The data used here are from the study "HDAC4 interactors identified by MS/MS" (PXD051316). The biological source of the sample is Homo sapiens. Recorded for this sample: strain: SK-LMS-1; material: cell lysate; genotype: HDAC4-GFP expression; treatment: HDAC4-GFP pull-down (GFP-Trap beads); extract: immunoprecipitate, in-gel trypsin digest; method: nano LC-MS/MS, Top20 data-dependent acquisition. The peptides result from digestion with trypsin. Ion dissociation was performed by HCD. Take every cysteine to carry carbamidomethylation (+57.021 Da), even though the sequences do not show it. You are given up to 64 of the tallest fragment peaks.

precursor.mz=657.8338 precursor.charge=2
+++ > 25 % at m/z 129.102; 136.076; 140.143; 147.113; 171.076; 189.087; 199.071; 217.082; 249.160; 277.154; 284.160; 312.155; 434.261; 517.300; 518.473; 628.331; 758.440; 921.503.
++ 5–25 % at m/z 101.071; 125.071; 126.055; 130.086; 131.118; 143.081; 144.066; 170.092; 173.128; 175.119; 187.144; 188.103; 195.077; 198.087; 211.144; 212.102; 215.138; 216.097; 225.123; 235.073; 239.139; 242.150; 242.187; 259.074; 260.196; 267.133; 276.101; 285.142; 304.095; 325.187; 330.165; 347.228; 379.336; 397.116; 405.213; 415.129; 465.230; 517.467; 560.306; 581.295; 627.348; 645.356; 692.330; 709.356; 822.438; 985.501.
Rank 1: N[Deamidated]TLYLQM[Oxidation]SSLK
Est. probability: 0.98
PTMs: deamidation on N1 and oxidation on M7
Chemical formula: C57H95N13O20S
Monoisotopic mass: 1313.6537 Da
Precursor error: -0.5 ppm
Explained intensity: 53%
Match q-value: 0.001
Precursor neutral mass: 1313.653 Da
Order not fixed by the main ion series: N1-T2
Annotation: immonium Q (101.071) | y1-H2O (129.102) | y1-NH3 (130.086) | immonium Y (136.076) | y1 (147.113) | a2 (189.087) | b2-H2O (199.071) | b2 (217.082) | y2-H2O (242.187) | y2 (260.196) | b3-H2O (312.155) | b3 (330.165) | y3 (347.228) | int(YLQ) (405.213) | y4 (434.261) | y5-CH4SO (517.300) | y5 (581.295) | y6-CH4SO (645.356) | y6-NH3 (692.330) | y6 (709.356) | y7-CH4SO (758.440) | y7 (822.438) | y8-CH4SO (921.503) | y8 (985.501)